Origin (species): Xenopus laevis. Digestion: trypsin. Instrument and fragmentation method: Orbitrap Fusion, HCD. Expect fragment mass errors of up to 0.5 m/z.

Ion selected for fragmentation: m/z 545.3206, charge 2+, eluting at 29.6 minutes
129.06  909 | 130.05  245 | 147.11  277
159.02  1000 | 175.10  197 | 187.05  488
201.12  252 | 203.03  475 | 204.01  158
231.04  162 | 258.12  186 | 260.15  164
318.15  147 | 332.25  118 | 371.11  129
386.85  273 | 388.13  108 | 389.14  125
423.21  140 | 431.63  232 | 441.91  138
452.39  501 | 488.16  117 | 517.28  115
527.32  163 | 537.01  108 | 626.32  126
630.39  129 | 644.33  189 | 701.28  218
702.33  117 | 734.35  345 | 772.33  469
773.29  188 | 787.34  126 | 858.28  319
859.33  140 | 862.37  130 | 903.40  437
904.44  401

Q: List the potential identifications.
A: SVMAAIKELK
Assignment confidence: secure

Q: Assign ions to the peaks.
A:
129.06 y_1-H2O
147.11 y_1
159.02 a_2
187.05 b_2
260.15 y_2
318.15 b_3
371.11 b_4-H2O or y_3-H2O
386.85 y_7^2
389.14 b_4 or y_3
452.39 y_8^2
517.28 y_4
630.39 y_5
701.28 y_6 or b_7
772.33 y_7
773.29 y_7 isotope
903.40 y_8

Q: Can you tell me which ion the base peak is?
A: Assignment for m/z 159.02: a_2, i.e. the first 2 residues (SV), charge 1+, minus CO.

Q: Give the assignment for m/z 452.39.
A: m/z 452.39, ion y_8^2, the last 8 residues (MAAIKELK), charge 2+.

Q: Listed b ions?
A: b2 and b3.

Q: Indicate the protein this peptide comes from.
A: Isoleucine--tRNA ligase, cytoplasmic (iars1.S, Q6P284), residues 911 to 920 (not unique: other genes encoding it, 2).